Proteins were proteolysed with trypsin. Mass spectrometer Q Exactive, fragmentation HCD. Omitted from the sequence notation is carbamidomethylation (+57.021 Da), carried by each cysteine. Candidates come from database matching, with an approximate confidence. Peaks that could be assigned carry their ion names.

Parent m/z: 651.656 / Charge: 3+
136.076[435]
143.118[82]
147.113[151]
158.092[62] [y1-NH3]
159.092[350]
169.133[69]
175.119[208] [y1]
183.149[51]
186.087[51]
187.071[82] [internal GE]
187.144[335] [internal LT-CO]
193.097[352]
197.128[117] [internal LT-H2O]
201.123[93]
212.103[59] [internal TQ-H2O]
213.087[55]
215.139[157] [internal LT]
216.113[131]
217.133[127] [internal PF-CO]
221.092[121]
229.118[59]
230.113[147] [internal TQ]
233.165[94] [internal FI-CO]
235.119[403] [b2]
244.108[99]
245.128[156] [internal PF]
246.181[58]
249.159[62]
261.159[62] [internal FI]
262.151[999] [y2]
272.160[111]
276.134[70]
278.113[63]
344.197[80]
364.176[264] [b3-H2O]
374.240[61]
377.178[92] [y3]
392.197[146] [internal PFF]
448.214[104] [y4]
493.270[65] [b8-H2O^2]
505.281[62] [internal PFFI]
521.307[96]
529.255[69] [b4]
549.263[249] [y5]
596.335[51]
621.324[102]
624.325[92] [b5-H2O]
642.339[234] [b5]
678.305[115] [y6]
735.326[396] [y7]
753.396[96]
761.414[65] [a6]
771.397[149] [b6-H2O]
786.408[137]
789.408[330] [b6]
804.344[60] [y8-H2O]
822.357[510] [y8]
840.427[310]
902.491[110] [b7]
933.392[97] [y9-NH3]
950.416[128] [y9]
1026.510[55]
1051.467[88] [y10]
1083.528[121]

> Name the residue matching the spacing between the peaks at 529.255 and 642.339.
The observed gap, 113.084, agrees with the residue mass of leucine or isoleucine (L/I), 113.084.

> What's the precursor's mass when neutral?
Neutral mass = 3 × (m/z − 1.00728) = 1951.946 Da.

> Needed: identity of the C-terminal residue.
Arginine, written R.

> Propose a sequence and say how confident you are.
  HPFFIFLTQSGETADSR 99%

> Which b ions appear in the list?
b2, b4, b5, b6 and b7.

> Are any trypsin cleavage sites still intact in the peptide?
None present.